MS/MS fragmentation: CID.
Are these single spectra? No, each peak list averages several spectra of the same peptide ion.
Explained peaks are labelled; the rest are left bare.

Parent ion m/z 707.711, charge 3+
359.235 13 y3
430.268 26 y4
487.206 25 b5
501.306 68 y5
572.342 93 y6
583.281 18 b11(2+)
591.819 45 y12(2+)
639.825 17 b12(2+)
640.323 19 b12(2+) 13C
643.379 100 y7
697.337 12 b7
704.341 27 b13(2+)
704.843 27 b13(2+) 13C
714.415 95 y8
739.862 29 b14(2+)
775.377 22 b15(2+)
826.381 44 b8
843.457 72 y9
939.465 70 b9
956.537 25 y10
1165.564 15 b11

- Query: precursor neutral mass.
  Result 2120.111 Da; calc: (m/z − 1.00728) × 3.

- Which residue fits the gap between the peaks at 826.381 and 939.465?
  Measured gap 113.084 versus residue mass 113.084: a match to leucine or isoleucine (L/I).

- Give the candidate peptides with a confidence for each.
  GKDGEPLELPELEAAAAAALR
Confidence: 99%

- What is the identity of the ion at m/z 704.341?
  m/z 704.341 represents b13(2+), namely the first 13 residues (GKDGEPLELPELE), charge 2+.

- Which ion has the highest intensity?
  m/z: 643.379 | Ion: y7 | Description: the last 7 residues (AAAAALR), charge 1+

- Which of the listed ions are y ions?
  y3, y4, y5, y6, y7, y8, y9, y10 and y12.